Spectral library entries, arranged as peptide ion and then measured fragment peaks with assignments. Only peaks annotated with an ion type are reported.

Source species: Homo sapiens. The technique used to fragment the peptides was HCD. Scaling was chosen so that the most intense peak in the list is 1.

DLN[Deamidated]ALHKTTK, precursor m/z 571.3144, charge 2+
    Ion at 110.072, int. 0.205 "immonium H"
    Ion at 129.102, int. 0.367 "y1-H2O+"
    Ion at 130.086, int. 0.102 "y1-NH3+"
    Ion at 147.113, int. 0.165 "y1+"
    Ion at 185.128, int. 0.015 "internal AL"
    Ion at 201.123, int. 1.000 "a2+"
    Ion at 229.118, int. 0.307 "b2+"
    Ion at 230.150, int. 0.030 "y2-H2O+"
    Ion at 248.159, int. 0.077 "y2+"
    Ion at 266.162, int. 0.125 "internal HK"
    Ion at 300.157, int. 0.022 "internal LN[Deamidated]A"
    Ion at 307.684, int. 0.021 "y5++"
    Ion at 322.186, int. 0.017 "internal ALH"
    Ion at 331.196, int. 0.021 "y3-H2O+"
    Ion at 344.145, int. 0.215 "b3+"
    Ion at 349.207, int. 0.111 "y3+"
    Ion at 364.226, int. 0.028 "y6++"
    Ion at 367.209, int. 0.021 "internal HKT"
    Ion at 399.745, int. 0.105 "y7++"
    Ion at 415.182, int. 0.108 "b4+"
    Ion at 437.214, int. 0.029 "internal N[Deamidated]ALH"
    Ion at 448.256, int. 0.018 "y8-H2O++"
    Ion at 457.259, int. 0.099 "y8++"
    Ion at 459.293, int. 0.018 "y4-H2O+"
    Ion at 477.305, int. 0.146 "y4+"
    Ion at 513.801, int. 0.077 "y9++"
    Ion at 562.310, int. 0.083 "p-H2O++"
    Ion at 596.351, int. 0.070 "y5-H2O+"
    Ion at 614.361, int. 0.258 "y5+"
    Ion at 727.441, int. 0.133 "y6+"
    Ion at 793.414, int. 0.025 "b7+"
    Ion at 798.486, int. 0.113 "y7+"
    Ion at 913.509, int. 0.199 "y8+"
Est. probability: 0.99